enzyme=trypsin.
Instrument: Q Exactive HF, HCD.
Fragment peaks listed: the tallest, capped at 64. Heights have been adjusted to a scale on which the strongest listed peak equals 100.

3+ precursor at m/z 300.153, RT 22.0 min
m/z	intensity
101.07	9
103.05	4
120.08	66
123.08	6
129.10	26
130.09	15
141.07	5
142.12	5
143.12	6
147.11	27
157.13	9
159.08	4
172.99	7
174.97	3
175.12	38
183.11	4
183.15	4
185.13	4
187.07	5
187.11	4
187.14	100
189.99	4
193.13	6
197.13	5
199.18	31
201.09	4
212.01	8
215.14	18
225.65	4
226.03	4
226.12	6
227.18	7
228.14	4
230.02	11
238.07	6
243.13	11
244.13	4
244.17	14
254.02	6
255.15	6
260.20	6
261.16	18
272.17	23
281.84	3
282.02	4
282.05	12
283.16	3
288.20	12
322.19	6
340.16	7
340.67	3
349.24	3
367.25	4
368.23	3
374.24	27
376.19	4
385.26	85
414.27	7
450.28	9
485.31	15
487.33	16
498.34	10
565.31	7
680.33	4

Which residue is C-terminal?
K = lysine.

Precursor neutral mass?
897.437 Da, obtained as 3 × (m/z − 1.00728).

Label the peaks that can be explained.
120.08 -> imm. F | 147.11 -> y1 | 129.10 -> y1-H2O | 130.09 -> y1-NH3 | 450.28 -> y3 | 565.31 -> y4 | 376.19 -> y6^2+ | 225.65 -> y3^2+ | 680.33 -> y5 | 340.67 -> y5^2+ | 283.16 -> y4^2+

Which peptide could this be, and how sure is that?
1) FADDFRK (99%)

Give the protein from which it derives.
E3 ubiquitin-protein ligase DTX3L (DTX3L, Q8TDB6), residues 470 to 476.

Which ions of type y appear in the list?
y1, y3, y4, y5 and y6.

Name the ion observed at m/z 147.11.
The signal at m/z 147.11 is annotated y1: the last residue (K), charge 1+.

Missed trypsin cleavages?
1 missed, following R6.